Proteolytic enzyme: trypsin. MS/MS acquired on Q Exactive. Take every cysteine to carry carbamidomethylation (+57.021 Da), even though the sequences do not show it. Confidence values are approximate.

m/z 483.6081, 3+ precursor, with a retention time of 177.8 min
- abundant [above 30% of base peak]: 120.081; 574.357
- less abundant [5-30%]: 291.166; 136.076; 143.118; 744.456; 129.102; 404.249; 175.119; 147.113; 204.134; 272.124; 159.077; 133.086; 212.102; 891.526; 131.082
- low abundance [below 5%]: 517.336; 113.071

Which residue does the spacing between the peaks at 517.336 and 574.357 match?
Difference 57.021, in line with glycine (G) (residue mass 57.021).

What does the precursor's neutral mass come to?
1447.802 Da, the result of (m/z minus 1.00728) times 3.

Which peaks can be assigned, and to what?
147.113 (y_1 +K) | 204.134 (y_2 +G) | 291.166 (y_3 +S) | 404.249 (y_4 +L) | 517.336 (y_5 +L) | 574.357 (y_6 +G) | 744.456 (y_8 +GL) | 891.526 (y_9 +F) | 159.077 (b_2 +AS) | 129.102 (y_1-H2O) | 212.102 (b_3-H2O) | 131.082 (a_2) | 120.081 (immonium F)

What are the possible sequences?
ASASAVAFGLGLLSGK
Est. probability: 0.99
Other candidates: none

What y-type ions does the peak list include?
y1, y2, y3, y4, y5, y6, y8 and y9.